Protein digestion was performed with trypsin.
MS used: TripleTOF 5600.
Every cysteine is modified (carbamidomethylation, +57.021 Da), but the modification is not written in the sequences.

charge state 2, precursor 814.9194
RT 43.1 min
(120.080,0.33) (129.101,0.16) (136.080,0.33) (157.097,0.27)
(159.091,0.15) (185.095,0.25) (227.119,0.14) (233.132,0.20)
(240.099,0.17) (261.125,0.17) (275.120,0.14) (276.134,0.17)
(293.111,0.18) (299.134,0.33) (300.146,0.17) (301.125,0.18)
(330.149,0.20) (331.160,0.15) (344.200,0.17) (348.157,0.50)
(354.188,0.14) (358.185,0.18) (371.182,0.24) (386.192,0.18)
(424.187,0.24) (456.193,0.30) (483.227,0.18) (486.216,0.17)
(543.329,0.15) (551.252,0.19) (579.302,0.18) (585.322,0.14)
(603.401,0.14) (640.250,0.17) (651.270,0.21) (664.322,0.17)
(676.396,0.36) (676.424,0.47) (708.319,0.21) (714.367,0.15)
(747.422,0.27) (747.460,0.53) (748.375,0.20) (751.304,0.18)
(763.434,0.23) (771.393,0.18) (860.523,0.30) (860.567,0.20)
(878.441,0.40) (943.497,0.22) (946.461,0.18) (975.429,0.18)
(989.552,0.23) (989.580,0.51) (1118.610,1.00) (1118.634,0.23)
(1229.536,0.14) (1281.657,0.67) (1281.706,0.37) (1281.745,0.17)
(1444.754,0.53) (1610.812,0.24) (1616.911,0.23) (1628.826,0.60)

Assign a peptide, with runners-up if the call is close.
SPYYEELAFQILR
Reliability: 0.99
Other possibilities: none close

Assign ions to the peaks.
imm. F at 120.080, a2 at 157.097, b2 at 185.095, b3-18 at 330.149, b3 at 348.157, int PYY at 424.187, b5 at 640.250, y5 at 676.424, y11-17^2 at 714.367, y6 at 747.460, b6-18 at 751.304, y12^2 at 771.393, y7 at 860.523, y8 at 989.580, y9 at 1118.610, y10 at 1281.706, y11 at 1444.754

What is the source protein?
Cytosolic purine 5'-nucleotidase (TcWFU_000645, A0ABR4QN51, Taenia crassiceps), residues 10 to 22; number of other genes with the same peptide: 1.